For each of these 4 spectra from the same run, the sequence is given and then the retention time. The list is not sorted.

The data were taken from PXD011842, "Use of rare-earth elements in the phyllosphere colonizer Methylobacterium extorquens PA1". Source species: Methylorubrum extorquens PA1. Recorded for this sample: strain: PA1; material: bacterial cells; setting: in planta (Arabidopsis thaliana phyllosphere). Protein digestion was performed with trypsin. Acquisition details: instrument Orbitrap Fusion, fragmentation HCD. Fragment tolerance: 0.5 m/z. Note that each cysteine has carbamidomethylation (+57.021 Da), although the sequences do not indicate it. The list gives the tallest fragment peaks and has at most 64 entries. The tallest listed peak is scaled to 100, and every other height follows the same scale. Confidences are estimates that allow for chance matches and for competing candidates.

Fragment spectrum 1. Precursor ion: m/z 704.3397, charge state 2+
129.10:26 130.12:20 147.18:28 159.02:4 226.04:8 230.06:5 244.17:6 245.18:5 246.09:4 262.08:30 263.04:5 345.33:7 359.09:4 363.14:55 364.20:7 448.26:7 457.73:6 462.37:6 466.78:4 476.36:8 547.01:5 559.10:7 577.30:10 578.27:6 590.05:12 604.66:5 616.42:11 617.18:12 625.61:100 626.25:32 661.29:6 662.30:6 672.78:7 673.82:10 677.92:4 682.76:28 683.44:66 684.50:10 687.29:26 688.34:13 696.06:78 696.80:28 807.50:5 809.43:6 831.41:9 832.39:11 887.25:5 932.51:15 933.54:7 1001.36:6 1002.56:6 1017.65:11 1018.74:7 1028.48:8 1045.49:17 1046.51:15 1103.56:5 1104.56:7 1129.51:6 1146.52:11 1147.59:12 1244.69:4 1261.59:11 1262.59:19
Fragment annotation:
129.10 → y_1-H2O
147.18 → y_1
159.02 → b_1
230.06 → b_2
244.17 → y_2-H2O
262.08 → y_2
363.14 → y_3
364.20 → y_3 isotope
476.36 → y_4
577.30 → y_5
590.05 → y_10++
616.42 → y_11-H2O++
625.61 → y_11++
807.50 → y_7
831.41 → b_7
932.51 → b_8
933.54 → b_8 isotope
1028.48 → b_9-NH3
1045.49 → b_9
1129.51 → b_10-NH3
1146.52 → b_10
1244.69 → b_11-NH3
1261.59 → b_11
Interpretation: [+43.0058]-DASQRTETITDK, 85%
Eluted at 22.6 min

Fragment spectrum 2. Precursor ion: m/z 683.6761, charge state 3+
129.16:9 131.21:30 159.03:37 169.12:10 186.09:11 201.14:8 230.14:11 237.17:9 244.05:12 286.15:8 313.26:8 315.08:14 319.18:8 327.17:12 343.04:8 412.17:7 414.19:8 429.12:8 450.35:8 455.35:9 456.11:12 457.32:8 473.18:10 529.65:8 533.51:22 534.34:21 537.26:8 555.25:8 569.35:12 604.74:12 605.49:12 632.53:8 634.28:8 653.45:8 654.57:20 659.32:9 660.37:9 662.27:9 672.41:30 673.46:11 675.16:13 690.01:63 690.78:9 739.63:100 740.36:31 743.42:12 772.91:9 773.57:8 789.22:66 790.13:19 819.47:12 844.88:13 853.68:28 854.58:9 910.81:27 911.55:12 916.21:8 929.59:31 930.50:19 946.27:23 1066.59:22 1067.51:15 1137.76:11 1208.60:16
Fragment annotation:
131.21 → a_2
159.03 → b_2
230.14 → b_3
327.17 → b_4-NH3
473.18 → b_5
555.25 → b_6-NH3
569.35 → y_12++ or y_18+++
604.74 → y_13++
653.45 → b_7-H2O
654.57 → y_14++
672.41 → y_7
673.46 → y_7 isotope
690.01 → y_15++
739.63 → y_16++
743.42 → y_8
773.57 → b_17++
789.22 → y_17++
853.68 → y_18++
910.81 → y_19++
911.55 → y_10-H2O
929.59 → y_10
930.50 → y_10 isotope
946.27 → y_20++
1066.59 → y_11
1067.51 → y_11 isotope
1208.60 → y_13
Interpretation: SAANEVVAVAAHGEAPAQSGGR, 99%
Eluted at 40.8 min

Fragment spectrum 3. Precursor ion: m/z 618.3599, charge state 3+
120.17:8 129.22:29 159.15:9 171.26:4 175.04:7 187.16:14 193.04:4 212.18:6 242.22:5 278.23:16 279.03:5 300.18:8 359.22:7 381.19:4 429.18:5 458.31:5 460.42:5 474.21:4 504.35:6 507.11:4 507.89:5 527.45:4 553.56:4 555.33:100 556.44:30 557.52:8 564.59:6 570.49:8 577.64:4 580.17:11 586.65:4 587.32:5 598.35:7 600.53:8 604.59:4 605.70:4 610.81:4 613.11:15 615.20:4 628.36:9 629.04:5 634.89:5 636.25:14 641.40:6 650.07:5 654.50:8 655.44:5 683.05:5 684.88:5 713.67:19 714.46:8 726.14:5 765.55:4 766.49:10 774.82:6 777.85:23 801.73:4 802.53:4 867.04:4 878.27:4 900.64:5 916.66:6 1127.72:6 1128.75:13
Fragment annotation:
120.17 → Imm-F
159.15 → a_2
175.04 → y_1
187.16 → b_2
278.23 → y_5++
300.18 → b_3
359.22 → y_3
458.31 → y_4
555.33 → y_5
556.44 → y_5 isotope
580.17 → y_16+++
598.35 → b_6
628.36 → y_11++
654.50 → y_6
684.88 → y_12++
713.67 → y_13++
777.85 → y_14++
916.66 → y_8
1127.72 → y_10
Interpretation: DALKGLKPNDFVPVLAR, 99%
Eluted at 68.6 min

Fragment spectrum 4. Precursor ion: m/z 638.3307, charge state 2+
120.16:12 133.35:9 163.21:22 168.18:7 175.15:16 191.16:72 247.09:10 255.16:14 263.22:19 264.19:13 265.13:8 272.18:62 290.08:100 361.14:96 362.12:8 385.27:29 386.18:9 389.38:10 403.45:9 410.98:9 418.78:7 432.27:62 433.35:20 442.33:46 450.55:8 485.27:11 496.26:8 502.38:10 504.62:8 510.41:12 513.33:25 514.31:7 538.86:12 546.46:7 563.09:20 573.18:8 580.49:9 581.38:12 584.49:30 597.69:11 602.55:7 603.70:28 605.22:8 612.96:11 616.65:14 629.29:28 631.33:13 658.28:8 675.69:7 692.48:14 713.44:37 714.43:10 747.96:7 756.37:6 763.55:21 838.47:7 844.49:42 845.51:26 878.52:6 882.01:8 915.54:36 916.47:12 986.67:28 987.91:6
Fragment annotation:
120.16 → Imm-F
163.21 → a_1
175.15 → y_1
191.16 → b_1
255.16 → y_2-NH3
272.18 → y_2
290.08 → b_2
361.14 → b_3
362.12 → b_3 isotope
385.27 → y_3
386.18 → y_3 isotope
432.27 → b_4
433.35 → b_4 isotope
442.33 → y_4
513.33 → y_5
514.31 → y_5 isotope
584.49 → y_6
629.29 → parent-H2O++
692.48 → b_6
713.44 → y_7
714.43 → y_7 isotope
844.49 → y_8
845.51 → y_8 isotope
915.54 → y_9
916.47 → y_9 isotope
986.67 → y_10
Interpretation: [+43.0058]-FVAAMEAAGLPR, 90%
Eluted at 105.6 min